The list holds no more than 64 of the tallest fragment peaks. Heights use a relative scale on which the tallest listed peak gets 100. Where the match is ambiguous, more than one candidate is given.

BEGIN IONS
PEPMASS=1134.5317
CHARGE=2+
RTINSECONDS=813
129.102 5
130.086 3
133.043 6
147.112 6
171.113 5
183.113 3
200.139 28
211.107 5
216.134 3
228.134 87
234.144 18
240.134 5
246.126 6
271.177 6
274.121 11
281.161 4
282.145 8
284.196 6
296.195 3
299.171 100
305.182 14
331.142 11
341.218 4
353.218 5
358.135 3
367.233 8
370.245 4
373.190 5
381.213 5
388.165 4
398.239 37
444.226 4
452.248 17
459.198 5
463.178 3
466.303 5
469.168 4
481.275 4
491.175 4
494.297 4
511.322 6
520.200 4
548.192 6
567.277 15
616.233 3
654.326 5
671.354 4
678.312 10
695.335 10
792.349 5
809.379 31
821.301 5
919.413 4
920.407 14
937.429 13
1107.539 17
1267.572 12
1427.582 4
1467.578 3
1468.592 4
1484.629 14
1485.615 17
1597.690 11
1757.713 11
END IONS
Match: NLAVLC(cam)LGC(cam)C(cam)GLQNQDFASK [99%]
Backbone bonds with an ion: 16 of 19
Precursor neutral mass: 2267.049 Da
Assigned peaks: {"y1-H2O": 129.102, "y1-NH3": 130.086, "immonium C(cam)": 133.043, "y1": 147.112, "internal-AV": 171.113, "a2": 200.139, "b2-NH3": 211.107, "y2-H2O": 216.134, "b2": 228.134, "y2": 234.144, "internal-LC(cam)-CO": 246.126, "a3": 271.177, "internal-LC(cam)": 274.121, "b3-H2O": 281.161, "b3-NH3": 282.145, "internal-LAV": 284.196, "b3": 299.171, "y3": 305.182, "internal-C(cam)LG": 331.142, "internal-NQD": 358.135, "a4": 370.245, "internal-VLC(cam)": 373.190, "b4-NH3": 381.213, "b4": 398.239, "internal-AVLC(cam)": 444.226, "y4": 452.248, "internal-C(cam)GLQ": 459.198, "internal-C(cam)LGC(cam)": 491.175, "b5-NH3": 494.297, "b5": 511.322, "y5": 567.277, "b6-NH3": 654.326, "b6": 671.354, "y6-NH3": 678.312, "y6": 695.335, "y7-NH3": 792.349, "y7": 809.379, "y8-NH3": 920.407, "y8": 937.429, "y10": 1107.539, "y11": 1267.572, "y13": 1484.629}

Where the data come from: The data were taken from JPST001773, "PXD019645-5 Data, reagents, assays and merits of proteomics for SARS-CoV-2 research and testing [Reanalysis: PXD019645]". Proteins were digested with trypsin. Note that the instrument was Orbitrap Fusion Lumos.